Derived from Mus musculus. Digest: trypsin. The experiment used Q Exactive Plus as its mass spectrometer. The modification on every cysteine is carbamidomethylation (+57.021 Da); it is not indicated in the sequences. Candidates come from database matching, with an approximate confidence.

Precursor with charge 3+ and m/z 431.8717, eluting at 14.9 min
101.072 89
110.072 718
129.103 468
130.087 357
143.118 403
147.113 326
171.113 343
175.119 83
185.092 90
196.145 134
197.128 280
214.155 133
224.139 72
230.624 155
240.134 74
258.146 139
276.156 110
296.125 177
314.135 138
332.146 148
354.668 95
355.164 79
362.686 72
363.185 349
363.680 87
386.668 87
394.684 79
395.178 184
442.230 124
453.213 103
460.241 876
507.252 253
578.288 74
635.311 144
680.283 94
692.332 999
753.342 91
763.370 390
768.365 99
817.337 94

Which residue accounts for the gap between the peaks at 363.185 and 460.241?
Between the peaks lies a gap of 97.056, matching proline (P), for which the residue mass is 97.053.

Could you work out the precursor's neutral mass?
1292.593 Da, obtained as 3 × (m/z − 1.00728).

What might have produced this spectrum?
QLM[Oxidation]HNGHPSEK, probability 0.99

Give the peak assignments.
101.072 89 a1
110.072 718 Imm-H
129.103 468 y1-H2O
130.087 357 y1-NH3
143.118 403 unassigned
147.113 326 y1
171.113 343 unassigned
175.119 83 unassigned
185.092 90 internal PS
196.145 134 unassigned
197.128 280 unassigned
214.155 133 a2
224.139 72 b2-H2O
230.624 155 y4++
240.134 74 unassigned
258.146 139 y2-H2O
276.156 110 y2
296.125 177 internal PSE-H2O
314.135 138 internal PSE
332.146 148 unassigned
354.668 95 unassigned
355.164 79 unassigned
362.686 72 unassigned
363.185 349 y3
363.680 87 unassigned
386.668 87 unassigned
394.684 79 unassigned
395.178 184 unassigned
442.230 124 y4-H2O
453.213 103 y8++
460.241 876 y4
507.252 253 unassigned
578.288 74 unassigned
635.311 144 unassigned
680.283 94 b6-NH3
692.332 999 unassigned
753.342 91 unassigned
763.370 390 unassigned
768.365 99 y7
817.337 94 b7-NH3
Likely also present: VAGGASASSR (2+, m/z 431.72): 171.113 -> b2, 175.119 -> y1, 507.252 -> y5, 578.288 -> y6, 635.311 -> y7, 692.332 -> y8, 763.370 -> y9